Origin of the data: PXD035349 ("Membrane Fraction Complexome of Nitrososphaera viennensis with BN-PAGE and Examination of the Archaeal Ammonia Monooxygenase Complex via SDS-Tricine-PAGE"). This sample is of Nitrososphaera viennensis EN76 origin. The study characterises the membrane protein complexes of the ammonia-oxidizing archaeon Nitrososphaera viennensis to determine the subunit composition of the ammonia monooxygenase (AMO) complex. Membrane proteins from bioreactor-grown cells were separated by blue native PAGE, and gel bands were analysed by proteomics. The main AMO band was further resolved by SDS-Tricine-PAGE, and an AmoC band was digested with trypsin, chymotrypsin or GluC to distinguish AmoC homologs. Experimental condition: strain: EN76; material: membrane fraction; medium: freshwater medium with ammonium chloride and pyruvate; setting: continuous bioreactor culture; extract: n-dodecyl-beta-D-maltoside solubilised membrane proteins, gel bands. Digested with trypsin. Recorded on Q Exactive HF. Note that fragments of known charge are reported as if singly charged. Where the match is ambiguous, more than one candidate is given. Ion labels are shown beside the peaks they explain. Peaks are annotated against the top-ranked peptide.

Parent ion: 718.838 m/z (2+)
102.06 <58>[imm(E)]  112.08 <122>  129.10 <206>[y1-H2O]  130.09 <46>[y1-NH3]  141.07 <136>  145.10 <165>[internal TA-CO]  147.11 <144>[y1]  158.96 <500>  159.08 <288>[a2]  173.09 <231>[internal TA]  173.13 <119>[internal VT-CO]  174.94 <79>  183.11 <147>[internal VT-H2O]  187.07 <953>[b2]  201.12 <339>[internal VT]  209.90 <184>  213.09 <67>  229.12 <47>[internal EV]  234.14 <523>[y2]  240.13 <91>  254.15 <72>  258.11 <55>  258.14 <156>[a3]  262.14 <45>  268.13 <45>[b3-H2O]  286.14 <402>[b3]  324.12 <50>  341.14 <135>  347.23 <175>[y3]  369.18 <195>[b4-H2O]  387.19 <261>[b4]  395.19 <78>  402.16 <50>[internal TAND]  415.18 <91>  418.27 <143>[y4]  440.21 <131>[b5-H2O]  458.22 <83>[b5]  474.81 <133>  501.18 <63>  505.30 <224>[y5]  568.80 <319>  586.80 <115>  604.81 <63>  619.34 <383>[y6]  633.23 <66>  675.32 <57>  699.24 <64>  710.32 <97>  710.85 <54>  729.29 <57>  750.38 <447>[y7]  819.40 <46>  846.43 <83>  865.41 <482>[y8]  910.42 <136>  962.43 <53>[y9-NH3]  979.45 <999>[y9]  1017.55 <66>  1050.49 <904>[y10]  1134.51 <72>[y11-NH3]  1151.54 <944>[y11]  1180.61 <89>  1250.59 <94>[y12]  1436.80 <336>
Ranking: {"GEVTANDMNSAISK": "confident, 99%"}
Modified residues: none
Molecular formula: C57H97N17O24S
Theoretical neutral mass: 1435.6613 Da
Matched intensity: 73%
Cleavages seen: 12 of 13
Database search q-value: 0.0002
Protein match: Uncharacterized protein (NVIE_017410, A0A060HKK3)
Residues: 81-94
Organism: Nitrososphaera viennensis
Neutral mass: 1435.661 Da
Residues whose order the peaks leave open: G1-E2